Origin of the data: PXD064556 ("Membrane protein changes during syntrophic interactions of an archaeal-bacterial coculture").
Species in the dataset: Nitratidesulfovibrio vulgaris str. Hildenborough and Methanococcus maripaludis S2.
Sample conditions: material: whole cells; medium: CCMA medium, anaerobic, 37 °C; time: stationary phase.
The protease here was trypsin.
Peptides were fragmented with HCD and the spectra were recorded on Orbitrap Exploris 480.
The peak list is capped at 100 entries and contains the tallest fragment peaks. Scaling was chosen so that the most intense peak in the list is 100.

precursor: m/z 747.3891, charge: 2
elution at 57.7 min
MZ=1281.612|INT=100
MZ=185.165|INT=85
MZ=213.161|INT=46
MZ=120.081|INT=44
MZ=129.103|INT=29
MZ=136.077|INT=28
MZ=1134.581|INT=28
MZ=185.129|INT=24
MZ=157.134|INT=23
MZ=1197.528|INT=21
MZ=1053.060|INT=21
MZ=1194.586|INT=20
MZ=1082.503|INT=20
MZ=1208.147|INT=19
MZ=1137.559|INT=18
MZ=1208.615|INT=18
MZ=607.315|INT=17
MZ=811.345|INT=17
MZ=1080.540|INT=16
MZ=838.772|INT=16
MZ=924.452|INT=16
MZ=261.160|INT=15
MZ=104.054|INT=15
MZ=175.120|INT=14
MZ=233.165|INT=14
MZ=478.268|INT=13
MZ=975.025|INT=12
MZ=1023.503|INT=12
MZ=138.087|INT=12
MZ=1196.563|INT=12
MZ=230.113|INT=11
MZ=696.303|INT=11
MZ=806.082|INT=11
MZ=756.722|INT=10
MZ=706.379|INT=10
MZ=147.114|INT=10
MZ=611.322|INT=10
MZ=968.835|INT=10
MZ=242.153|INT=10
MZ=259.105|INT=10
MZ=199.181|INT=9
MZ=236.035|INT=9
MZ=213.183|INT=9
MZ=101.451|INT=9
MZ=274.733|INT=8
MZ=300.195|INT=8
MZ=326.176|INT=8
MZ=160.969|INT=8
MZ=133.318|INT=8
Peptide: IVSGGGSTEVELSMK (high, 90%)
Modified residues: none
Elemental formula: C62H108N16O24S
Theoretical neutral mass: 1492.7443 Da
Precursor error: +12.9 ppm
Cleavages seen: 9 of 14
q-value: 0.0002
Annotated peaks: 147.11 = y1 | 478.27 = y4 | 607.32 = y5 | 706.38 = y6 | 1023.50 = y9 | 1080.54 = y10 | 1137.56 = y11 | 1194.59 = y12 | 1281.61 = y13 | 213.16 = b2 | 300.20 = b3 | 129.10 = y1-H2O | 185.17 = a2 | 259.11 = int SGGG | 104.05 = imm. M